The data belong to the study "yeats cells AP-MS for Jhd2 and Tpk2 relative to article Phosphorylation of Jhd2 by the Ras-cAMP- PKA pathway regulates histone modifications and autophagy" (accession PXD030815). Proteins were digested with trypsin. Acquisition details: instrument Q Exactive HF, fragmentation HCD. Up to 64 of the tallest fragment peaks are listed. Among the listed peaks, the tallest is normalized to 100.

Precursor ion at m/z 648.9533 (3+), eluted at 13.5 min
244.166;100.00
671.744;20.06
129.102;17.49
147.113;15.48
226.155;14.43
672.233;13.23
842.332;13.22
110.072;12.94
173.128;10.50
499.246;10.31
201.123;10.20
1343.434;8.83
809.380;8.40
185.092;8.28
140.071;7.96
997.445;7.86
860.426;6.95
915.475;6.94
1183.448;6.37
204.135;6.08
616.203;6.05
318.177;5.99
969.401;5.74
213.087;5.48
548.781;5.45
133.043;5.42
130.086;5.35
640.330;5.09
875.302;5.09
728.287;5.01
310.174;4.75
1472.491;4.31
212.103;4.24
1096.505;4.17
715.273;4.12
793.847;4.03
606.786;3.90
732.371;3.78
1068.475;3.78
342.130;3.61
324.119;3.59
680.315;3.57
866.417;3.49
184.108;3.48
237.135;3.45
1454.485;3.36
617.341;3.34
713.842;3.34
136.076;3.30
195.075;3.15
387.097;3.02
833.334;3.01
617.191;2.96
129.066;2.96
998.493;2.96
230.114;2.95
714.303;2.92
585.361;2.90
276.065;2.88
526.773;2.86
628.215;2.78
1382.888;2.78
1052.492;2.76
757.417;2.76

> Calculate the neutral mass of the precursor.
By the relation M = (m/z − 1.00728) × 3, M is 1943.838 Da.

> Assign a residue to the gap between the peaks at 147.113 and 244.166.
Gap of 97.053 observed, consistent with residue mass 97.053 for proline (P).

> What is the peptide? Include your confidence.
QTEC(cam)DVC(cam)HGTGDIIDPK (confident, 99%)

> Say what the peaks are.
110.072 -> H immonium, 129.102 -> y1-H2O, 130.086 -> y1-NH3, 133.043 -> C(cam) immonium, 147.113 -> y1, 212.103 -> b2-H2O, 213.087 -> b2-NH3, 226.155 -> y2-H2O, 230.114 -> b2, 244.166 -> y2, 276.065 -> internal C(cam)D, 342.130 -> b3-NH3, 526.773 -> y10++, 585.361 -> y5, 606.786 -> y11++, 616.203 -> b5-H2O, 617.191 -> b5-NH3, 671.744 -> b12-H2O++, 672.233 -> b12-NH3++, 713.842 -> y13++, 715.273 -> b6-H2O, 728.287 -> b13-H2O++, 757.417 -> y7, 842.332 -> b15-H2O++, 875.302 -> b7-H2O, 915.475 -> y9

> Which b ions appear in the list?
b2.

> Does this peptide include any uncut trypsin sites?
None were missed.